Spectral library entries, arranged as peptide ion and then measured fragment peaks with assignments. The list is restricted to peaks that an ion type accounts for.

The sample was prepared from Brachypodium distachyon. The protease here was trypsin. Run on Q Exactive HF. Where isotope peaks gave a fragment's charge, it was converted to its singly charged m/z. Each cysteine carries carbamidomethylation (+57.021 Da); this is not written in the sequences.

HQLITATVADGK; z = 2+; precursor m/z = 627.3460
110.07 : 999 "imm. H"
129.10 : 431 "y1-H2O"
130.09 : 84 "y1-NH3"
147.11 : 156 "y1"
186.12 : 78 "y2-H2O"
204.13 : 473 "y2"
248.11 : 79 "b2-H2O"
249.10 : 317 "b2-NH3"
266.12 : 689 "b2"
319.16 : 222 "y3"
361.20 : 228 "b3-H2O"
379.21 : 194 "b3"
390.20 : 261 "y4"
489.27 : 90 "y5"
590.32 : 140 "y6"
661.35 : 85 "y7"
747.42 : 88 "b7-H2O"
762.40 : 295 "y8"
875.48 : 151 "y9"
988.57 : 504 "y10"
1098.62 : 112 "y11-H2O"
1116.63 : 173 "y11"
Confidence: secure